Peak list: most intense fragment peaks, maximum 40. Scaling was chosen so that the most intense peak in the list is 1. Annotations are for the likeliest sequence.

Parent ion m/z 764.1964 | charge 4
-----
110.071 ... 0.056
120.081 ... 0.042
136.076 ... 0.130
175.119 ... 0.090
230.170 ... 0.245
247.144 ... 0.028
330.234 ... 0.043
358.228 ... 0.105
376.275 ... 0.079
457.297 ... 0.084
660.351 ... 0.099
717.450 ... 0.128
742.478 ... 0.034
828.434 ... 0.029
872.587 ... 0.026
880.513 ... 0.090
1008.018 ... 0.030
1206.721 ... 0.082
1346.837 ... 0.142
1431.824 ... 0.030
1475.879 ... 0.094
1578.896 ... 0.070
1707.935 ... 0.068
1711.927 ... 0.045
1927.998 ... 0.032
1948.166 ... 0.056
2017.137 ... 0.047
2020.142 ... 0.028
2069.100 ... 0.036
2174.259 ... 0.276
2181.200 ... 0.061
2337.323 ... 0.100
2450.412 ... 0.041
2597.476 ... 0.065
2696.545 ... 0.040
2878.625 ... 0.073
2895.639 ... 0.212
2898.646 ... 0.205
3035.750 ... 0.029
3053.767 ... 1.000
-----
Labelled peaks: 175.119 -> y1 +R, 872.587 -> y5, 1346.837 -> y9, 1475.879 -> y10 +E, 1948.166 -> y12 +K[TMT6plex]D, 2174.259 -> y14 +PE, 2337.323 -> y15 +Y, 2450.412 -> y16 +L, 2597.476 -> y17 +F, 2696.545 -> y18 +V, 358.228 -> b1 +[TMT6plex]-Q, 457.297 -> b2 +V, 717.450 -> b4 +FL, 880.513 -> b5 +Y, 1578.896 -> b9, 1707.935 -> b10 +E, 2069.100 -> b13 +PTY, 742.478 -> y4-NH3, 1431.824 -> b18-NH3(2+), 330.234 -> a1, 3053.767 -> prec, 247.144 -> int VF, 828.434 -> int PEK[TMT6plex]DE, 120.081 -> imm. F, 136.076 -> imm. Y, 230.170 -> intact tag
Proposed peptide: [TMT6plex]-QVFLYPEK[TMT6plex]DEPTYILNIK[TMT6plex]R
Match probability: 0.99
Mods: a TMT 6/10/11-plex tag on the N-terminus, a TMT 6/10/11-plex tag on K8 and a TMT 6/10/11-plex tag on K18 | Chemical formula: C135[13C]12H232N29[15N]3O37 | Calculated mass: 3052.7570 Da | Precursor mass error: -0.2 ppm | Intensity explained: 74% | From protein: Apolipoprotein B-100 (APOB, P04114) | Species: Homo sapiens | Order taken from the database: P6-E7, K8-D9, P11-Y13, L15-K18

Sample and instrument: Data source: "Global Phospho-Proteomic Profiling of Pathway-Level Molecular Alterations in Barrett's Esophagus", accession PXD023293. Organism of origin: Homo sapiens. Conditions of this sample: material: esophageal biopsy; multiplexed: Barrett's esophagus, paired adjacent normal and non-Barrett's control biopsies. Proteolysis: trypsin. The instrument used was Q Exactive HF-X. Charge deconvolution was applied to those fragments whose charge was readable.